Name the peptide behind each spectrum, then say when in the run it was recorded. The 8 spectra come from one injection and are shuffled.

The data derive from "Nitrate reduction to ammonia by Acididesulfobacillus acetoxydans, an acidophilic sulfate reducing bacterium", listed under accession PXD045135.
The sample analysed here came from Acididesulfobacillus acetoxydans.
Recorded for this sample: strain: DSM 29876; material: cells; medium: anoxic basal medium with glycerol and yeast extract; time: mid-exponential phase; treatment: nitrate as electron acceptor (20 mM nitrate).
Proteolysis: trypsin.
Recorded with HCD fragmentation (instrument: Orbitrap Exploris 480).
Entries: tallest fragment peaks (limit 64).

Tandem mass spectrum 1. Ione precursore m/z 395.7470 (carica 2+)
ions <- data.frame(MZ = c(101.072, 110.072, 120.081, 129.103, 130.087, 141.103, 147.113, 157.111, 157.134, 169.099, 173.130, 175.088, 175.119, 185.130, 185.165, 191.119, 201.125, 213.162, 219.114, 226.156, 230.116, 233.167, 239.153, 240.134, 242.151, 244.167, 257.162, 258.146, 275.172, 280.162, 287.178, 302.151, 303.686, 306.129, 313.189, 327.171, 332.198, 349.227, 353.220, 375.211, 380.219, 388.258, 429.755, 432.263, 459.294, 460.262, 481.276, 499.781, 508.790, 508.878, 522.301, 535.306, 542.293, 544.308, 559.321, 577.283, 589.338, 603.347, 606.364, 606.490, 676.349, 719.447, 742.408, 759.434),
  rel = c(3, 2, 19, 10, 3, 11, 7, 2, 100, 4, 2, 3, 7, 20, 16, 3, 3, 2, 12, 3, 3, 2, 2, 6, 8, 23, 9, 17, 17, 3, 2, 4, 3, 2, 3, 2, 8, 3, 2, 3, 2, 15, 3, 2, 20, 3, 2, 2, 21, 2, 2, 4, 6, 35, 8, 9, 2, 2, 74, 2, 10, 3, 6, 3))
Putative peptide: ALFLAQK
Chance of being right: 0.95
Fragment matches:
- Imm-Q, 101.072
- Imm-F, 120.081
- y1-H2O, 129.103
- y1-NH3, 130.087
- y1, 147.113
- a2, 157.134
- b2, 185.130
- y2-H2O, 257.162
- y2-NH3, 258.146
- y2, 275.172
- y5 2+, 303.686
- internal-LAQ, 313.189
- b3, 332.198
- y4, 459.294
- y5-NH3, 589.338
- y5, 606.364
- y6, 719.447
Recorded at 19.6 min

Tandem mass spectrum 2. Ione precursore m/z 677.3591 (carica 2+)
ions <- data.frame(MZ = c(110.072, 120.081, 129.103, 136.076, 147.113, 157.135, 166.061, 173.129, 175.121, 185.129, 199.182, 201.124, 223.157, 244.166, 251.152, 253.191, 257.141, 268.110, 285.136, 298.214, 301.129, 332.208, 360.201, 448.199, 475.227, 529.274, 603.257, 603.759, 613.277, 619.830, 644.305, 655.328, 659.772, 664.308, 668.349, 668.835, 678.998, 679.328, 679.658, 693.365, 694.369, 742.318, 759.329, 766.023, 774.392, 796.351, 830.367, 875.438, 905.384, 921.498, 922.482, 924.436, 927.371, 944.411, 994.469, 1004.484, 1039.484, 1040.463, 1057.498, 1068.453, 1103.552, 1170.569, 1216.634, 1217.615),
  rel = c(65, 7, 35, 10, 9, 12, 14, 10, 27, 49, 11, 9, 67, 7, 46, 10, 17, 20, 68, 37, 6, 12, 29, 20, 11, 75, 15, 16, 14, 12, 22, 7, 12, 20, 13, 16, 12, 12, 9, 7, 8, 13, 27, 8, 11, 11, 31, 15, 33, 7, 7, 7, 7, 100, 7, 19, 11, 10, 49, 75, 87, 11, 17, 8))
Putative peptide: HIVETWLN(+0.98)NAR
Chance of being right: 0.90
Fragment matches:
- Imm-H, 110.072
- y1, 175.121
- a2, 223.157
- b2, 251.152
- b3-H2O, 332.208
- y3, 360.201
- y4, 475.227
- precursor-H2O 2+, 668.349
- precursor-NH3 2+, 668.835
- y6, 774.392
- y7, 875.438
- y8, 1004.484
- y9, 1103.552
- y10, 1216.634
Recorded at 20.4 min

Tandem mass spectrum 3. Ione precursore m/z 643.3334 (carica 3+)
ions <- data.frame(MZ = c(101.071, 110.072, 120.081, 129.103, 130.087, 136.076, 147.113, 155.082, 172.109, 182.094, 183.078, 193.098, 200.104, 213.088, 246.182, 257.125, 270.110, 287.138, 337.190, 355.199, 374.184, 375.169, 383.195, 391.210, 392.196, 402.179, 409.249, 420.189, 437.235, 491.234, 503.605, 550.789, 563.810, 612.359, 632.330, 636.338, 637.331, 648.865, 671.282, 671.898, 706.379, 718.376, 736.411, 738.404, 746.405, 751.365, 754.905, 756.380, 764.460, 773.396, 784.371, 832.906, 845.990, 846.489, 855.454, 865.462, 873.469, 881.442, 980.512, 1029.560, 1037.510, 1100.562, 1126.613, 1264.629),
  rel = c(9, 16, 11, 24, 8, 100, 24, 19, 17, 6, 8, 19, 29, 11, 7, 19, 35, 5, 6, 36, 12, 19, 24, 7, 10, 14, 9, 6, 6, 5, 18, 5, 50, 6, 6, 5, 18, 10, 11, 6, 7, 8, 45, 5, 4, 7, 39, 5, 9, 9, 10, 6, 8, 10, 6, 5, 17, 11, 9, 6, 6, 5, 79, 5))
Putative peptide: QAGYPN(+0.98)GLPGVHPMVYVK
Chance of being right: 0.98
Fragment matches:
- a1, 101.071
- Imm-H, 110.072
- y1-H2O, 129.103
- y1-NH3, 130.087
- Imm-Y, 136.076
- y1, 147.113
- internal-PG, 155.082
- a2, 172.109
- b2-H2O, 182.094
- b2-NH3, 183.078
- b2, 200.104
- internal-PN(+0.98), 213.088
- y2, 246.182
- b3, 257.125
- internal-PN(+0.98)G, 270.110
- internal-PN(+0.98)GL, 383.195
- internal-PGVH, 391.210
- a4, 392.196
- b4-H2O, 402.179
- y3, 409.249
- b4, 420.189
- y7 2+, 437.235
- internal-PMVY, 491.234
- y10 2+, 563.810
- precursor-H2O 3+, 637.331
- y12 2+, 648.865
- b7-H2O, 671.282
- y13 2+, 706.379
- y6, 736.411
- b15-H2O 2+, 751.365
- y14 2+, 754.905
- b8-H2O, 784.371
- b16-H2O 2+, 832.906
- y7, 873.469
- y9, 1029.560
- b11-H2O, 1037.510
- y10, 1126.613
Recorded at 26.5 min

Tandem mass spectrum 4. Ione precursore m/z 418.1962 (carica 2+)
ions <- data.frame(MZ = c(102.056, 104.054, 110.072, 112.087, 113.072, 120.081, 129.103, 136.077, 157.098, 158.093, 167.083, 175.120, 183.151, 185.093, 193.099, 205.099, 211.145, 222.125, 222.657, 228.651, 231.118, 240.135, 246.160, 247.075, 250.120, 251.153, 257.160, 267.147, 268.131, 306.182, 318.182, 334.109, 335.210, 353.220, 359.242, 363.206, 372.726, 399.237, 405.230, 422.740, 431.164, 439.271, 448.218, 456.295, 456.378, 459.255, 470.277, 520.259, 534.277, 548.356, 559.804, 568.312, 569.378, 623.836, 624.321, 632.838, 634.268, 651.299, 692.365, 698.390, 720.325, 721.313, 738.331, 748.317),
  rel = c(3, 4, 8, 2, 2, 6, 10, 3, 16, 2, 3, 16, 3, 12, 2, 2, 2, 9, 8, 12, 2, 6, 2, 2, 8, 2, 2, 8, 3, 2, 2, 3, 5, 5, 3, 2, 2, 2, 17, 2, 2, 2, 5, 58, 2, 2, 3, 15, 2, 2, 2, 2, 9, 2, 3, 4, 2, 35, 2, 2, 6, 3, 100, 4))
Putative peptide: PSMDMVR
Chance of being right: 0.99
Fragment matches:
- Imm-M, 104.054
- Imm-R-NH3, 112.087
- a2, 157.098
- y1-NH3, 158.093
- b2-H2O, 167.083
- y1, 175.120
- b2, 185.093
- internal-MV, 231.118
- internal-MD, 247.075
- y2-NH3, 257.160
- internal-SMD, 334.109
- y3, 405.230
- b4, 431.164
- y4, 520.259
- y5-NH3, 634.268
- y5, 651.299
- y6-H2O, 720.325
- y6, 738.331
Recorded at 20.9 min

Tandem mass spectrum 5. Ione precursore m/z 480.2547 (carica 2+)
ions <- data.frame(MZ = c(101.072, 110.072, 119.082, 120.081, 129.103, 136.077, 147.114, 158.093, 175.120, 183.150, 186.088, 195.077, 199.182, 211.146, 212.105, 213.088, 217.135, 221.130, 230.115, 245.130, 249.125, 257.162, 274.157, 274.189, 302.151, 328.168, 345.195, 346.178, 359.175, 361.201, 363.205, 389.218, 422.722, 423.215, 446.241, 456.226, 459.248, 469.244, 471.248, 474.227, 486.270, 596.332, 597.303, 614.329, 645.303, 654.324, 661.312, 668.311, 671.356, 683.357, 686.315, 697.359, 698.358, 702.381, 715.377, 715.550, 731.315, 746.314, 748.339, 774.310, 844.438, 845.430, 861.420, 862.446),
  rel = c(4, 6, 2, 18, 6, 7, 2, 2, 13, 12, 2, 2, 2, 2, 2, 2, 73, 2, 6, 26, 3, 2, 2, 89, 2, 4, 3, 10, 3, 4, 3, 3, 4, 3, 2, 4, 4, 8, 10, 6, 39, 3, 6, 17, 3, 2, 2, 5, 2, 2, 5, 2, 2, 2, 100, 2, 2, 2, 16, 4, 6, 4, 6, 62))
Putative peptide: PFTQPDVR
Chance of being right: 0.99
Fragment matches:
- Imm-Q, 101.072
- Imm-F, 120.081
- y1-NH3, 158.093
- y1, 175.120
- internal-TQ-H2O, 212.105
- internal-PD, 213.088
- a2, 217.135
- internal-FT-CO, 221.130
- internal-TQ, 230.115
- b2, 245.130
- internal-FT, 249.125
- y2-NH3, 257.162
- y2, 274.189
- b3-H2O, 328.168
- b3, 346.178
- y3, 389.218
- y7-H2O 2+, 422.722
- y7-NH3 2+, 423.215
- b4-H2O, 456.226
- y4-NH3, 469.244
- precursor-H2O 2+, 471.248
- y4, 486.270
- y5-NH3, 597.303
- y5, 614.329
- b6-H2O, 668.311
- b6, 686.315
- y6, 715.377
- y7-H2O, 844.438
- y7, 862.446
Recorded at 23.3 min

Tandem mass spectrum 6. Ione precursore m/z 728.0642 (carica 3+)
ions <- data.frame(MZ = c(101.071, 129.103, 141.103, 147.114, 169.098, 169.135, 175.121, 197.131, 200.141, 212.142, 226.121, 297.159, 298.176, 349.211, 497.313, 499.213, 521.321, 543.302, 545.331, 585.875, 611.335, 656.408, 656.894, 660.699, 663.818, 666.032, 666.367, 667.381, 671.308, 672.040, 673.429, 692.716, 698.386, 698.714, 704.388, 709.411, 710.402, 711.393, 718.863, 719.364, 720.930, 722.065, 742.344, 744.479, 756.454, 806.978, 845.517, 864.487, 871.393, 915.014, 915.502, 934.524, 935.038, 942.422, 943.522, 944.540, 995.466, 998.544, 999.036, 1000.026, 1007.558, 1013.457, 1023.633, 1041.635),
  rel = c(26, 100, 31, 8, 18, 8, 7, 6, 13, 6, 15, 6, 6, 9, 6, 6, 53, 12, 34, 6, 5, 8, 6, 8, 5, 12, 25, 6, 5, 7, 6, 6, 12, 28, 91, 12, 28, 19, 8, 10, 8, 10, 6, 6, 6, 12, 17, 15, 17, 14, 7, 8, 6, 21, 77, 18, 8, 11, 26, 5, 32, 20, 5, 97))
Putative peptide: APQGTDTAEAAKPVTAKPVTTK
Chance of being right: 0.99
Fragment matches:
- Imm-Q, 101.071
- y1-H2O, 129.103
- a2, 141.103
- y1, 147.114
- b2, 169.098
- internal-PV-CO, 169.135
- internal-PV, 197.131
- internal-AK, 200.141
- internal-PQ, 226.121
- b3, 297.159
- internal-PVT, 298.176
- y3, 349.211
- internal-PVTAK, 497.313
- y10 2+, 521.321
- y5, 545.331
- y13 2+, 656.408
- b7, 671.308
- y20 3+, 672.040
- y6, 673.429
- y21 3+, 704.388
- y14 2+, 720.930
- precursor-H2O 3+, 722.065
- b8, 742.344
- y7, 744.479
- y15 2+, 756.454
- y16 2+, 806.978
- y8, 845.517
- y17 2+, 864.487
- b9, 871.393
- y18 2+, 915.014
- y19-H2O 2+, 934.524
- b10, 942.422
- y19 2+, 943.522
- b11-H2O, 995.466
- y20-H2O 2+, 998.544
- y20-NH3 2+, 999.036
- y20 2+, 1007.558
- b11, 1013.457
- y10-H2O, 1023.633
- y10, 1041.635
Recorded at 10.0 min

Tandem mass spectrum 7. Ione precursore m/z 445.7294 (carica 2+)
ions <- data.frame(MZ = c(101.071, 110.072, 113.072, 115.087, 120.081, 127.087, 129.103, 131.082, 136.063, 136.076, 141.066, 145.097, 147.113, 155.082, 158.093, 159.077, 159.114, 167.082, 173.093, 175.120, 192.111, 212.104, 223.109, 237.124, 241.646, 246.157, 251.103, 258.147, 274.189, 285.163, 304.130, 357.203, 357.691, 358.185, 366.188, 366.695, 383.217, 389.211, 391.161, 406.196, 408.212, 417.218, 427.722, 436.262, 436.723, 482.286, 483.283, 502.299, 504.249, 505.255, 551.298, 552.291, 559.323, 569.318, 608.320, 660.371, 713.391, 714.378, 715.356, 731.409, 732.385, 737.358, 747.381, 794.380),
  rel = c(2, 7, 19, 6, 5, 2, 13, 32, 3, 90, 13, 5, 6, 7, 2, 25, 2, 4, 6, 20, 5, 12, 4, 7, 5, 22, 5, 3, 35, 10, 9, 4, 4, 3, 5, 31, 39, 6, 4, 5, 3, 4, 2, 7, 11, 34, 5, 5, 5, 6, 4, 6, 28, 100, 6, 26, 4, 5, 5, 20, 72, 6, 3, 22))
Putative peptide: GTYSVHAR
Chance of being right: 0.99
Fragment matches:
- Imm-H, 110.072
- a2, 131.082
- Imm-Y, 136.076
- b2-H2O, 141.066
- y1-NH3, 158.093
- b2, 159.077
- y1, 175.120
- internal-YS-CO, 223.109
- y4 2+, 241.646
- y2, 246.157
- internal-YS, 251.103
- y5 2+, 285.163
- b3-H2O, 304.130
- y6-H2O 2+, 357.691
- y6-NH3 2+, 358.185
- y3-NH3, 366.188
- y6 2+, 366.695
- y3, 383.217
- b4-H2O, 391.161
- y7-H2O 2+, 408.212
- y7 2+, 417.218
- precursor-H2O 2+, 436.723
- y4, 482.286
- y5-NH3, 552.291
- y5, 569.318
- y6-H2O, 714.378
- y6-NH3, 715.356
- y6, 732.385
Recorded at 9.9 min

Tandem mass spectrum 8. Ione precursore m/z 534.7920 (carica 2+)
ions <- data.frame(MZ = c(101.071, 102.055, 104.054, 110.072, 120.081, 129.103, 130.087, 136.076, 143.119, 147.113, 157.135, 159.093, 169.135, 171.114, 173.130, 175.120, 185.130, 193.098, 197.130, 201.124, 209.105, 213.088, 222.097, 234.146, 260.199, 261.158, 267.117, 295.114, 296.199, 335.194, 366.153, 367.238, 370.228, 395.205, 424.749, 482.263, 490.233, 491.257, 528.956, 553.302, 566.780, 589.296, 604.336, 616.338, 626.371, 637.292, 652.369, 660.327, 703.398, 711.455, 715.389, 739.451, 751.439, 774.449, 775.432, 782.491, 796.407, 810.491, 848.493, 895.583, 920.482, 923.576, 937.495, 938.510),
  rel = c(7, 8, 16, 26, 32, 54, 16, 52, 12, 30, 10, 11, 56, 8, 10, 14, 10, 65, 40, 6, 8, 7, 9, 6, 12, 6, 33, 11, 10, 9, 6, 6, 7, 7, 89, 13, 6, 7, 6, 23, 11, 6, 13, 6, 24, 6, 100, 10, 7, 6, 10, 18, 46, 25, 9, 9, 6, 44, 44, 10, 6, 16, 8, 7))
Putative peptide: GYPVVAFTSK
Chance of being right: 0.99
Fragment matches:
- Imm-F, 120.081
- y1-H2O, 129.103
- y1-NH3, 130.087
- Imm-Y, 136.076
- internal-VA-CO, 143.119
- y1, 147.113
- internal-PV-CO, 169.135
- internal-VA, 171.114
- a2, 193.098
- internal-PV, 197.130
- y2, 234.146
- internal-PVV, 296.199
- y3, 335.194
- internal-PVVA, 367.238
- y8 2+, 424.749
- y4, 482.263
- y5, 553.302
- y6, 652.369
- y7, 751.439
- y8, 848.493
Recorded at 23.0 min